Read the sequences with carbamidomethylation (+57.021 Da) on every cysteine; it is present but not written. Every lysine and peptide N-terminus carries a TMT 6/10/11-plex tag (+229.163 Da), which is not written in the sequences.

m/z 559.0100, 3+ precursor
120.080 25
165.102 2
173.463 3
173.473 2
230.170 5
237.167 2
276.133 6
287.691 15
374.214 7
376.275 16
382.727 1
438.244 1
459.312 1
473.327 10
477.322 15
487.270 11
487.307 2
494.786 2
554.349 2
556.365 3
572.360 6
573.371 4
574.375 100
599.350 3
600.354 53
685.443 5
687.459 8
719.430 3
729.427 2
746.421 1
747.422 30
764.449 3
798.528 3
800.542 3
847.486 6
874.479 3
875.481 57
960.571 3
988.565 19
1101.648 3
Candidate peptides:
#1 AGELFQLLPTK: almost certain
Mods: only the fixed ones
Theoretical neutral mass: 1674.0122 Da
Precursor error: -2.4 ppm
Share of listed intensity explained: 87%
Organism: Chaetomium thermophilum
Precursor neutral mass: 1674.008 Da
Annotated peaks:
120.080 25 immonium F
165.102 2 none
173.463 3 none
173.473 2 none
230.170 5 intact tag
237.167 2 none
276.133 6 internal FQ
287.691 15 y3++
374.214 7 none
376.275 16 y1
382.727 1 none
438.244 1 none
459.312 1 y2-H2O
473.327 10 none
477.322 15 y2
487.270 11 b3
487.307 2 none
494.786 2 none
554.349 2 none
556.365 3 y3-H2O
572.360 6 a4
573.371 4 none
574.375 100 y3
599.350 3 none
600.354 53 b4
685.443 5 none
687.459 8 y4
719.430 3 a5
729.427 2 none
746.421 1 none
747.422 30 b5
764.449 3 none
798.528 3 none
800.542 3 y5
847.486 6 a6
874.479 3 none
875.481 57 b6
960.571 3 a7
988.565 19 b7
1101.648 3 b8

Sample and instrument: The sample was taken from Thermochaetoides thermophila. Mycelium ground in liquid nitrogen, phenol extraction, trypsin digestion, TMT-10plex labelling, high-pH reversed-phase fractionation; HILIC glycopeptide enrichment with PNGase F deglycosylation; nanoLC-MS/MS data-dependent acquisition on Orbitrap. Sample conditions: strain: CGMCC 3.17990; material: mycelium; medium: CCM medium; time: 3 days growth; temperature: 30, 50 and 55 °C mixed in one TMT set; fraction: 4. The enzyme used for digestion was trypsin. Tandem mass spectra were obtained on Q Exactive Plus by means of HCD fragmentation.